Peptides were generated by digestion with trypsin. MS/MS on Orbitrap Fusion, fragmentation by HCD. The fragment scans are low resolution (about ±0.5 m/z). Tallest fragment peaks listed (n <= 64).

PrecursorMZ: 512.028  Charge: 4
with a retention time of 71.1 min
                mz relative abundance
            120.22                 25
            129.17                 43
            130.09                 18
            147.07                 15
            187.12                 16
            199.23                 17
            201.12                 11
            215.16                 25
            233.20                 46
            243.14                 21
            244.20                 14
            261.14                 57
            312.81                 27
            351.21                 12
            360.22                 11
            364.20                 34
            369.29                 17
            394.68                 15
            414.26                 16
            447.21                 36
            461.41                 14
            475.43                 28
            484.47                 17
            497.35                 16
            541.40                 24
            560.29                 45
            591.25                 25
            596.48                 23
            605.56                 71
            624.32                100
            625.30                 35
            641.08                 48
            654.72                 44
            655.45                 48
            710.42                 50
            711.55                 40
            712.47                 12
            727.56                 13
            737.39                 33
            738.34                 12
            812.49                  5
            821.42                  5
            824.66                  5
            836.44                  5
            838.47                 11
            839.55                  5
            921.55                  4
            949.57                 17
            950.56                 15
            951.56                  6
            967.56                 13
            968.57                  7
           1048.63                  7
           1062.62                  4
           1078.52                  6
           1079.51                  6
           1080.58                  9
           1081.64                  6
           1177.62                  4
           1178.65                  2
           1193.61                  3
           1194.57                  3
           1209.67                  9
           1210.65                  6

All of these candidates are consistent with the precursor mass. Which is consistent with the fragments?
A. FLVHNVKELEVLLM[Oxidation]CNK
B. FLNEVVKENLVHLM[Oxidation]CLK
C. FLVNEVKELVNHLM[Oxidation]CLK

FLVHNVKELEVLLM[Oxidation]CNK, option A. The counts of b and y ions that match are 21 for A, 6 for B and 6 for C.

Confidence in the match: firm
Fragment assignments:
129.17: y1-H2O
147.07: y1
233.20: a2
243.14: b2-H2O or y2-H2O
261.14: y2 or b2
312.81: y5 2+
360.22: b3
364.20: y3
369.29: y6 2+
475.43: b8-H2O 2+
484.47: b8 2+
497.35: b4
596.48: b10-H2O 2+
605.56: b10 2+
624.32: y5
625.30: y5 isotope
654.72: b11 2+
710.42: b6
737.39: y6
738.34: y6 isotope
821.42: b7-NH3
836.44: y7
838.47: b7
839.55: b7 isotope
949.57: y16 2+ or b8-H2O
967.56: b8
968.57: b8 isotope
1062.62: b9-H2O
1078.52: y9
1080.58: b9
1081.64: b9 isotope
1209.67: b10
1210.65: b10 isotope